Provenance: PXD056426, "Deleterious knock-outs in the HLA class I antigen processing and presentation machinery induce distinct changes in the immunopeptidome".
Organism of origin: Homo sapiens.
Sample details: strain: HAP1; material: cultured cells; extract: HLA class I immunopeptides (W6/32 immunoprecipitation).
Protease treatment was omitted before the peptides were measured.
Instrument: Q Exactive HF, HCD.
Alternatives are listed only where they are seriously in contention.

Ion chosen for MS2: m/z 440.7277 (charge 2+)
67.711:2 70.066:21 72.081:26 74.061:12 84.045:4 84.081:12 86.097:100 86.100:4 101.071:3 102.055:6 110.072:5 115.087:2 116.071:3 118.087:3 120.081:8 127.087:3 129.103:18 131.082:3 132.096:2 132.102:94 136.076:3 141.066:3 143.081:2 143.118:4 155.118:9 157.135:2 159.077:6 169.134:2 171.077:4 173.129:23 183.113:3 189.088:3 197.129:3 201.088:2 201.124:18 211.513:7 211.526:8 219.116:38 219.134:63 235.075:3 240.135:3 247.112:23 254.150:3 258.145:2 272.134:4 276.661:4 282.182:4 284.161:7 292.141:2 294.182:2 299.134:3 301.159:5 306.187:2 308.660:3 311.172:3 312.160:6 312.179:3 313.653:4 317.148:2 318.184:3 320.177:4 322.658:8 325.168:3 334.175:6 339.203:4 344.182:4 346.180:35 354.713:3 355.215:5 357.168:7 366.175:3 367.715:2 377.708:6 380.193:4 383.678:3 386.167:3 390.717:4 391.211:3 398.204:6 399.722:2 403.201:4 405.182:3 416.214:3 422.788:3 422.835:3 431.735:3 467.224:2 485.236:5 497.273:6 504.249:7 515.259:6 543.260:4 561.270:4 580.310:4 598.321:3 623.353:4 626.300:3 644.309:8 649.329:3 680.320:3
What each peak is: y1+ = 132.102; y2+ = 219.134; b2+ = 247.112; b3+ = 346.180; b4+ = 403.201; b5+ = 504.249; b6+ = 561.270; y2-H2O+ = 201.124; b2-CH4SO+ = 183.113; b3-CH4SO+ = 282.182; b4-CH4SO+ = 339.203; b6-CH4SO+ = 497.273; b6-H2O+ = 543.260; b7-CH4SO+ = 598.321; b7-H2O+ = 644.309; a2+ = 219.116; a3+ = 318.184; internal GT-CO = 131.082; internal GT-H2O = 141.066; internal GT = 159.077; internal TS-H2O = 171.077; internal TS = 189.088; internal VGT-H2O = 240.135; internal VGT = 258.145; internal GTGT = 317.148; Imm-V = 72.081; Imm-T = 74.061; Imm-L/I = 86.097
ID: M[+15.9949]VVGTGTSL
Posterior probability: 99%
Chemical formula: C36H65N9O14S; Calculated mass: 879.4372 Da; Share of listed intensity explained: 59%; Backbone bonds with an ion: 7 of 8; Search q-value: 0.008; From protein: Dolichyl-diphosphooligosaccharide--protein glycosyltransferase subunit KCP2 (KRTCAP2, Q8N6L1); Species: Homo sapiens; Order taken from the database: M1-V2